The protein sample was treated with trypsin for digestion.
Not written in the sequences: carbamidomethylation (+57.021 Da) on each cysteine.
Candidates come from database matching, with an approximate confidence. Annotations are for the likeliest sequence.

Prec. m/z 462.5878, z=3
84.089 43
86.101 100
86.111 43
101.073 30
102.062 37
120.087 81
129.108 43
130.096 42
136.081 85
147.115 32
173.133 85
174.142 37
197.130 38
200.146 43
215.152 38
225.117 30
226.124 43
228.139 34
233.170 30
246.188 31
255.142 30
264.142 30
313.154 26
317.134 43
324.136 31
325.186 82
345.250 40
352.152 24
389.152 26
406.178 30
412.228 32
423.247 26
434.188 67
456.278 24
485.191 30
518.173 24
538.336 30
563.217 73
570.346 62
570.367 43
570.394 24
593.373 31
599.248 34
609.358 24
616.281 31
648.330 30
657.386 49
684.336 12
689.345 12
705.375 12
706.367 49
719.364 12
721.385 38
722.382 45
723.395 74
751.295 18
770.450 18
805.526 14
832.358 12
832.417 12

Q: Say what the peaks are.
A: 101.073 Imm-Q; 147.115 y1; 173.133 y3++; 246.188 y2; 317.134 b3; 345.250 y3; 456.278 y4-NH3; 570.367 y5; 599.248 b6-NH3; 616.281 b6; 657.386 y6; 770.450 y7

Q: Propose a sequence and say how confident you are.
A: MANLGEISPQVVK [99%]

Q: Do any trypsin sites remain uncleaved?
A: None were missed.

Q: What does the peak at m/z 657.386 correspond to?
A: The signal at m/z 657.386 corresponds to y6, namely the last 6 residues (SPQVVK), charge 1+.